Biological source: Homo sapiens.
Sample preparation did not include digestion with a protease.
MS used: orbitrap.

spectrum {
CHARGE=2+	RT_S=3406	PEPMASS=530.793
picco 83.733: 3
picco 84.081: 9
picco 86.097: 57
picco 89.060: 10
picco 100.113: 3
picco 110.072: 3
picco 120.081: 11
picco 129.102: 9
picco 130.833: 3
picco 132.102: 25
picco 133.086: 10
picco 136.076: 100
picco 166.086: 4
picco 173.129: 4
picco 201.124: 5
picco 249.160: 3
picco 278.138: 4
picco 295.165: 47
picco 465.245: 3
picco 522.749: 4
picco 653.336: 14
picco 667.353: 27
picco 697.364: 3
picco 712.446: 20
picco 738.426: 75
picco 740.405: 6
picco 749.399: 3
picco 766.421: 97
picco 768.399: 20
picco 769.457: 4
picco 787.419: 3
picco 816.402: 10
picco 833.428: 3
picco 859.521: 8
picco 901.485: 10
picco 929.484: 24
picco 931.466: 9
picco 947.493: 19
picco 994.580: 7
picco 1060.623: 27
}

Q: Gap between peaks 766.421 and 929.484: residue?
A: Between the peaks lies a gap of 163.063, matching tyrosine (Y), for which the residue mass is 163.063.

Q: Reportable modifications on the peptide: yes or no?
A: Negative.

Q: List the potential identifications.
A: IPRENGVYL (confident, 99%)

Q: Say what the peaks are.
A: 132.102 is y1, 295.165 is y2, 947.493 is y8, 667.353 is b6, 766.421 is b7, 929.484 is b8, 465.245 is b8²⁺, 749.399 is b7-NH3, 738.426 is a7, 901.485 is a8, 653.336 is int PRENGV, 86.097 is L/I immonium, 136.076 is Y immonium

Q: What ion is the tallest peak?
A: m/z 136.076 is assigned as Y immonium, that is, the immonium ion of tyrosine.

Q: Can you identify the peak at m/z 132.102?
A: You are looking at y1 at m/z 132.102, which corresponds to the last residue (L), charge 1+.

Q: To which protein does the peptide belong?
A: Filamin-A (FLNA, P21333), residues 2393 to 2401.

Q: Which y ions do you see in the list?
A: y1, y2 and y8.